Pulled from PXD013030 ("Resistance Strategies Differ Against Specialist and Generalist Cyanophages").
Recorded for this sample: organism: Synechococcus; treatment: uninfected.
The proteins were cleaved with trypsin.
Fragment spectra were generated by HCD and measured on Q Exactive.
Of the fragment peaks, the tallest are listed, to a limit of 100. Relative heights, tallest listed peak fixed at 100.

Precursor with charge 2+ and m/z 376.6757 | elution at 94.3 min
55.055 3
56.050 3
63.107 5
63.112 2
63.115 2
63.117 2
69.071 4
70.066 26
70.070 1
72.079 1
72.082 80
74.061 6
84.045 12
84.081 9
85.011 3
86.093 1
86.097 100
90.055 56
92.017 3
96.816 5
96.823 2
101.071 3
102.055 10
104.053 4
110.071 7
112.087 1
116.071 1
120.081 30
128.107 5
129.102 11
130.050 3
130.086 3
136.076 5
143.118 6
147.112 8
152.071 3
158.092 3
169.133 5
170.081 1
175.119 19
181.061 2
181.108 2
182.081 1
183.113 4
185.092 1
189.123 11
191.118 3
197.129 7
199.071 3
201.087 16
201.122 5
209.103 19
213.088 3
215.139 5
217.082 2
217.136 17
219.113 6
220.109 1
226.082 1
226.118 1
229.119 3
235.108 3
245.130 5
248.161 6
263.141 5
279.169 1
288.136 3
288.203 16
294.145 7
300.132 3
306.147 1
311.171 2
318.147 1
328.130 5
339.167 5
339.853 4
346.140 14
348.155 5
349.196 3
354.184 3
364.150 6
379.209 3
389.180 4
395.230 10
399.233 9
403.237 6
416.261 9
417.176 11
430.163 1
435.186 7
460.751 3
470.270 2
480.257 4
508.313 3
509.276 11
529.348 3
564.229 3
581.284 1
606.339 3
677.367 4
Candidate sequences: {"ESFAEVA": 0.98}
PTMs: none | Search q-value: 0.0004
Interpreted peaks:
V immonium	72.082
E-H2O immonium	84.045
y1+	90.055
a1+	102.055
F immonium	120.081
y2+	189.123
b2-H2O+	199.071
b2+	217.082
internal-SFA-H2O	288.136
internal-SFA	306.147
b3-H2O+	346.140
internal-FAE	348.155
b3+	364.150
b4-H2O+	417.176
b4+	435.186
b5+	564.229